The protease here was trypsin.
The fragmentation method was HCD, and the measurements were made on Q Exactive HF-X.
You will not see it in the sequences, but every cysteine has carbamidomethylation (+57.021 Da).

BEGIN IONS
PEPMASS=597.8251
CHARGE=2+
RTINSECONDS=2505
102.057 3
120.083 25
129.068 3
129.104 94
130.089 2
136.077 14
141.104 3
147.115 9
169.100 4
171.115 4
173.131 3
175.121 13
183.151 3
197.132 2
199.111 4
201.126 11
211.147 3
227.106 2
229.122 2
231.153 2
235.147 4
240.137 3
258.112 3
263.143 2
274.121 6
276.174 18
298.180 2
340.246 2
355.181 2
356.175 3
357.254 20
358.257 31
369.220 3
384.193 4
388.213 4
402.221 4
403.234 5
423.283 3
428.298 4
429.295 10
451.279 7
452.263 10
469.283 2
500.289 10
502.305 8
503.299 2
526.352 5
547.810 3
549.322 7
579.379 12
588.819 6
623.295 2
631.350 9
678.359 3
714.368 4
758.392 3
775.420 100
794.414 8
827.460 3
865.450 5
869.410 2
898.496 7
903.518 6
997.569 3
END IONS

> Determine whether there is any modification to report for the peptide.
No, none.

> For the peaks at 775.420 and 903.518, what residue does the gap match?
Measured gap 128.098 versus residue mass 128.095: a match to lysine (K).

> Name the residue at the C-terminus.
Arginine, i.e. R.

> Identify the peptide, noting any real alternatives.
GSFKPEFLNR
Chance of being right: 0.99

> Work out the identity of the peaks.
175.121: y_1 | 549.322: y_4 | 678.359: y_5 | 775.420: y_6 | 388.213: y_6++ | 903.518: y_7 | 452.263: y_7++ | 758.392: y_6-NH3 | 274.121: b_3-H2O | 402.221: b_4-H2O | 588.819: precursor-H2O++ | 102.057: E immonium | 120.083: F immonium
Probable second peptide in the scan: DLKKDEPTAYEVLDR [z=3] - 229.122: b_2 | 403.234: y_3 | 502.305: y_4 | 631.350: y_5 | 794.414: y_6 | 865.450: y_7